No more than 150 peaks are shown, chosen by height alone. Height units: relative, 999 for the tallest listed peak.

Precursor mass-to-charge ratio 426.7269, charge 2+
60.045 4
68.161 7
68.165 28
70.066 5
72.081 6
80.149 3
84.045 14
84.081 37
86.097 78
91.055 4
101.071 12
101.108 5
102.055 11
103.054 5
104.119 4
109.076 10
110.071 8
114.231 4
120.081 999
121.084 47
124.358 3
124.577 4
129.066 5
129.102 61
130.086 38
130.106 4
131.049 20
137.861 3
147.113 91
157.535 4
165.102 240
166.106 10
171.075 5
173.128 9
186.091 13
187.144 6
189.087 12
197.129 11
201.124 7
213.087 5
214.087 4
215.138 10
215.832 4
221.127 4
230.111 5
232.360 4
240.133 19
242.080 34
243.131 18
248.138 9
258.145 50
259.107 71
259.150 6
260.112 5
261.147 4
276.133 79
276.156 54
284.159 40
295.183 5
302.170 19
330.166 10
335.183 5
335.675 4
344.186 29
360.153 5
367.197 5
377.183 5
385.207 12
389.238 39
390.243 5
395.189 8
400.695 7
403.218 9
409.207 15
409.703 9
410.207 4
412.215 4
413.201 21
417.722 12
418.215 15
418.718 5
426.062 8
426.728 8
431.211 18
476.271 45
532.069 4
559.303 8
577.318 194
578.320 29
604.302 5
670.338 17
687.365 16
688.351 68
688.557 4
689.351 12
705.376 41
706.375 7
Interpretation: FQTSLEK
ID confidence: 0.99
PTMs: none
Error: +0.4 ppm
Explained intensity: 79%
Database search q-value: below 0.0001
Order not shown by the fragments: none
Fragment assignments: 147.113: y(1), 276.156: y(2), 389.238: y(3), 476.271: y(4), 577.318: y(5), 705.376: y(6), 276.133: b(2), 377.183: b(3), 129.102: y(1)-H2O, 130.086: y(1)-NH3, 258.145: y(2)-H2O, 559.303: y(5)-H2O, 687.365: y(6)-H2O, 688.351: y(6)-NH3, 344.186: y(6)-H2O++, 259.107: b(2)-NH3, 360.153: b(3)-NH3, 248.138: a(2), 417.722: p-H2O++, 418.215: p-NH3++, 426.728: p++, 171.075: int. TS-H2O, 173.128: int. SL-CO, 189.087: int. TS, 201.124: int. SL, 215.138: int. LE-CO, 230.111: int. QT, 243.131: int. LE, 284.159: int. TSL-H2O, 302.170: int. TSL, 330.166: int. SLE, 431.211: int. TSLE, 60.045: imm S, 84.045: imm E-H2O, 84.081: imm K-NH3, 86.097: imm L/I, 101.071: imm Q, 101.108: imm K, 102.055: imm E, 120.081: imm F, 121.084: imm F M+1, 130.106: y(1)-H2O M+1, 259.150: y(2)-H2O M+1, 260.112: b(2)-NH3 M+1, 390.243: y(3) M+1, 418.718: p-NH3++ M+1, 578.320: y(5) M+1, 689.351: y(6)-NH3 M+1, 706.375: y(6) M+1

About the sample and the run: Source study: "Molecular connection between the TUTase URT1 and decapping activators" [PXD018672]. The biological source of the sample is Arabidopsis thaliana. Anti-myc or anti-GFP magnetic bead IP from flower extracts, formaldehyde crosslinking in some; trypsin digestion; nanoLC-MS/MS on Q Exactive+ or TripleTOF 5600; spectral count quantification. Proteolysis: trypsin.